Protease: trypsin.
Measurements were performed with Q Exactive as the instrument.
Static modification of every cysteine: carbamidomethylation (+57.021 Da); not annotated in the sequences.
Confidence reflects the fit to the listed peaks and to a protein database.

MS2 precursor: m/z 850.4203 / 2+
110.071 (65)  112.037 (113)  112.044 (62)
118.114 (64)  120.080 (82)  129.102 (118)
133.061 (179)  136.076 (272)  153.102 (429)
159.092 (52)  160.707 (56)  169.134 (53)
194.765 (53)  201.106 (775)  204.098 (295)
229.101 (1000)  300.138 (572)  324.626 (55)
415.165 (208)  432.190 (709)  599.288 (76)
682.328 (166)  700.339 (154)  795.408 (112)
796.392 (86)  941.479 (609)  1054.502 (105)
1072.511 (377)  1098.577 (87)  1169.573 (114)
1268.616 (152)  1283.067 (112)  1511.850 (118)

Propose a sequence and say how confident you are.
YLGGAHTLQMPVPMAN
ID confidence: 0.99

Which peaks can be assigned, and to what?
110.071,imm(H)
133.061,y1
136.076,imm(Y)
201.106,int MP-CO
204.098,y2
229.101,int MP
300.138,int PMA
415.165,y4-NH3
432.190,y4
599.288,b6
682.328,b7-H2O
700.339,b7
795.408,b8-H2O
941.479,b9
1054.502,b10-H2O
1072.511,b10
1169.573,b11

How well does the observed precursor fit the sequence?
The error is +2.3 ppm, given a calculated m/z of 850.4184.

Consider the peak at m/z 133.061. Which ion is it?
m/z 133.061 represents y1, namely the last residue (N), charge 1+.

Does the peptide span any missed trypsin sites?
No.